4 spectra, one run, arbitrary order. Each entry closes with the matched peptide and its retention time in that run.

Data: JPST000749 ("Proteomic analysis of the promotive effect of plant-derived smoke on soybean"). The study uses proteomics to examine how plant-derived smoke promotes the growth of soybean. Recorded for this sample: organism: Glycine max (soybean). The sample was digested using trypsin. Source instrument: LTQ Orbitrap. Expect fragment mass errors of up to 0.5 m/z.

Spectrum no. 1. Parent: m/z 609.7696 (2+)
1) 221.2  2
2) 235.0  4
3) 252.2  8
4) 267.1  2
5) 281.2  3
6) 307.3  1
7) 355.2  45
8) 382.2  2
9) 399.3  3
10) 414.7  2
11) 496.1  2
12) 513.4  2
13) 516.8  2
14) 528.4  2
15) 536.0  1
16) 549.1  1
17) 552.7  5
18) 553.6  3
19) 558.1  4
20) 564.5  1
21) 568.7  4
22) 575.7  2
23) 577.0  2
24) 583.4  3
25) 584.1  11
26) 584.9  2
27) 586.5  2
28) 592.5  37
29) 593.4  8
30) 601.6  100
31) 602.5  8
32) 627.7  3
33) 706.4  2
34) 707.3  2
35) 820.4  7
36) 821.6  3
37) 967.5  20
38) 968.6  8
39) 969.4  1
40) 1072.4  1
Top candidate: NHFNNPSTC(cam)K
Chance of being right: 0.99
Fragment ions:
235.0 → b2-NH3+
252.2 → b2+
307.3 → y2+
382.2 → b3-NH3+
399.3 → b3+
592.5 → y5+
593.4 → y5+ isotope
707.3 → b6-NH3+
820.4 → y7+
821.6 → y7+ isotope
967.5 → y8+
968.6 → y8+ isotope
tR = 8.9 min

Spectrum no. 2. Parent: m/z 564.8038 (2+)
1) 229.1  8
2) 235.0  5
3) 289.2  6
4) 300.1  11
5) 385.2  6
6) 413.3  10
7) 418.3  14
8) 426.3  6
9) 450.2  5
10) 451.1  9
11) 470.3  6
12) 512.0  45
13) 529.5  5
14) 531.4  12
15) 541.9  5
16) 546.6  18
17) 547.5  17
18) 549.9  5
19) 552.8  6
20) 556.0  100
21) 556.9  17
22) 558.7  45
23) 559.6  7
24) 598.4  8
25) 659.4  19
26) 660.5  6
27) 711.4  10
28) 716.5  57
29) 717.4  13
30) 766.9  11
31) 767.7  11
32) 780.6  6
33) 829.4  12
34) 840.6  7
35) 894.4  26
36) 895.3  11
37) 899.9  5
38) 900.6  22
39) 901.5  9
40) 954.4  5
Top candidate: VEALGGALENR
Chance of being right: 0.99
Fragment ions:
229.1 → b2+
289.2 → y2+
300.1 → b3+
385.2 → a4+
413.3 → b4+
418.3 → y3+
451.1 → y9++
470.3 → b5+
531.4 → y4+
556.0 → precursor-H2O++
598.4 → b7+
659.4 → y6+
660.5 → y6+ isotope
711.4 → b8+
716.5 → y7+
717.4 → y7+ isotope
829.4 → y8+
840.6 → b9+
900.6 → y9+
901.5 → y9+ isotope
954.4 → b10+
tR = 25.3 min

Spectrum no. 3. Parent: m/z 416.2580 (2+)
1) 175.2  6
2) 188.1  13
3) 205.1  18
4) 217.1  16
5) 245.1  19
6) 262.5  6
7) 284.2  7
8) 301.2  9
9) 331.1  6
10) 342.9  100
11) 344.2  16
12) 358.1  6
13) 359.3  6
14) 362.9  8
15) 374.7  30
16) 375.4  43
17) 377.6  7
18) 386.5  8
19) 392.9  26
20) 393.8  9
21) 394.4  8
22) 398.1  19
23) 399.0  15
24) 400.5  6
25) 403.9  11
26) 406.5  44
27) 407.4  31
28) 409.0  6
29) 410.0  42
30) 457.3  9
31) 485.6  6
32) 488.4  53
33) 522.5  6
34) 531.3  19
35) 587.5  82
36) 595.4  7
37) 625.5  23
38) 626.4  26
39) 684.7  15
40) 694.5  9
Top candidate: FPVLLSR
Chance of being right: 0.99
Fragment ions:
175.2 → y1+
217.1 → a2+
245.1 → b2+
342.9 → y6++
344.2 → b3+
358.1 → y3-NH3+
375.4 → y3+
457.3 → b4+
488.4 → y4+
587.5 → y5+
684.7 → y6+
tR = 37.6 min

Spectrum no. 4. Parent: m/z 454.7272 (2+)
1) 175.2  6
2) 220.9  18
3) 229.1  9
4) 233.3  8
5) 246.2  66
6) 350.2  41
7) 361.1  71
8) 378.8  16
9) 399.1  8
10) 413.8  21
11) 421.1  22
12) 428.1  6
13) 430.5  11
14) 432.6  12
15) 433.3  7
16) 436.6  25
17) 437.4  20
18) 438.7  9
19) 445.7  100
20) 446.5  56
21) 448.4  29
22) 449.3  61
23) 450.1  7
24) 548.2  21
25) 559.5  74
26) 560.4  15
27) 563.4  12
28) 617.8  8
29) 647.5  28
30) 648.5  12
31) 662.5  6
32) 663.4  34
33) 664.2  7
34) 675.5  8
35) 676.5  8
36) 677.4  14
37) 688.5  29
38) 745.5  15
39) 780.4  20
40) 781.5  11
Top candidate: YGEVVDAR
Chance of being right: 0.99
Fragment ions:
175.2 → y1+
246.2 → y2+
350.2 → b3+
361.1 → y3+
445.7 → precursor-H2O++
449.3 → b4+
450.1 → b4+ isotope
548.2 → b5+
559.5 → y5+
560.4 → y5+ isotope
663.4 → b6+
664.2 → b6+ isotope
688.5 → y6+
745.5 → y7+
tR = 14.4 min